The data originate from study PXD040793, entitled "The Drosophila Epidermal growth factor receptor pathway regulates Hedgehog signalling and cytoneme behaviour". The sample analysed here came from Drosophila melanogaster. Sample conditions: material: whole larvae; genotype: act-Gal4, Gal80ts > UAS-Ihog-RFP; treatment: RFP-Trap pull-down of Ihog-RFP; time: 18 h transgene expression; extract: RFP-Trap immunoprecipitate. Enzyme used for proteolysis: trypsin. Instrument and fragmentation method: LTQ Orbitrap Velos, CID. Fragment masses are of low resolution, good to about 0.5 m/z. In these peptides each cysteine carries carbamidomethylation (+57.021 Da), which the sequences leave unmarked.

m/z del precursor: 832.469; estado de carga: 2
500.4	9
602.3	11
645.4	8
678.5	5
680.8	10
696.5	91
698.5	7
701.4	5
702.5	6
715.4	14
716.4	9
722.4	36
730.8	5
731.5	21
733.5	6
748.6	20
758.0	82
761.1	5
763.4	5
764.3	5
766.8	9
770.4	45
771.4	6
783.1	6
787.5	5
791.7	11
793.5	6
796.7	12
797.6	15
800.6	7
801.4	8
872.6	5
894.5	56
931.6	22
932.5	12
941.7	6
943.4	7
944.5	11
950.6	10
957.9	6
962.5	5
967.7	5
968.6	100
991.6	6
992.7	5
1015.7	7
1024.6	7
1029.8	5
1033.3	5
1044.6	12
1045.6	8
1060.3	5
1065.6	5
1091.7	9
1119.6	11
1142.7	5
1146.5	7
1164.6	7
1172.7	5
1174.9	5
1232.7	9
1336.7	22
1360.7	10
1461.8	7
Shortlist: {"TLLGDPVPTPQLGATAL": 0.99}
Formula: C75H126N18O24 | Calculated monoisotopic mass: 1662.9192 Da | Explained intensity: 46% | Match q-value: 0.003 | Peptide ends: one end was not made by the enzyme
Annotation: 968.6 is y10, 696.5 is b7, 894.5 is b9, 770.4 is y8, 1336.7 is y14, 1119.6 is b11, 950.6 is y10-H2O, 1360.7 is b14, 1091.7 is a11, 1232.7 is b12, 500.4 is b5, 1164.6 is y12, 1461.8 is b15, 771.4 is y8 13C, 793.5 is b8, 991.6 is b10, 678.5 is b7-H2O